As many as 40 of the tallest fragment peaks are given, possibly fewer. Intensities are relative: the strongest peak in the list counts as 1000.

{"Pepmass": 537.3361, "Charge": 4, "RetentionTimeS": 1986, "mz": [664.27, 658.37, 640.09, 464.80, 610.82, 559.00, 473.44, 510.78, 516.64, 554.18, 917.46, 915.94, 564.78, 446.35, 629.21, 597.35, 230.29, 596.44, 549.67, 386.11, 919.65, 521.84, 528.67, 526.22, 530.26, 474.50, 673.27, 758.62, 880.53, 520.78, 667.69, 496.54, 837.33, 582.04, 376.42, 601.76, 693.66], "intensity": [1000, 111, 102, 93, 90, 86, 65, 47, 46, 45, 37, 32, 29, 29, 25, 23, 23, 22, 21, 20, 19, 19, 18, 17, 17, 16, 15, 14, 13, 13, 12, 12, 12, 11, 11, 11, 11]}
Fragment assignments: 473.44: y2 +PK(+229.16), 464.80: y4++ +PK(+229.16), 629.21: y7++ +ESL, 915.94: y10++ +SK(+229.16)E, 554.18: b6++, 559.00: b9+++ +LPK(+229.16), 386.11: b2-H2O, 610.82: b7++ or y10+++, 474.50: y2 isotope
Ranked matches:
#1 (+229.16)-SSK(+229.16)EESLPK(+229.16)PK(+229.16) (0.99)
Mods: a TMT 6/10/11-plex tag on the N-terminus, a TMT 6/10/11-plex tag on K3, a TMT 6/10/11-plex tag on K9 and a TMT 6/10/11-plex tag on K11
Monoisotopic mass: 2145.3180 Da
Error: -1.3 ppm
Explained intensity: 22%
Bonds covered: 5 of 10
Protein's organism: Homo sapiens
Observed mass: 2145.315 Da
Stretches of unproven order: S2-E4, E5-S6, P8-K9, P10-K11

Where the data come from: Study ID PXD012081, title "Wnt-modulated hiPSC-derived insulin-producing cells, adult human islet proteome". Organism: Homo sapiens. Sample details: run type: fraction series; material: hiPSC-derived pancreatic endocrine cells and adult pancreatic islets (mixed in TMT pool); extract: basic pH reversed-phase peptide fraction. The protease used was trypsin. Measured on Orbitrap Fusion (CID). Low-resolution MS/MS; allow 0.5 m/z on fragment masses.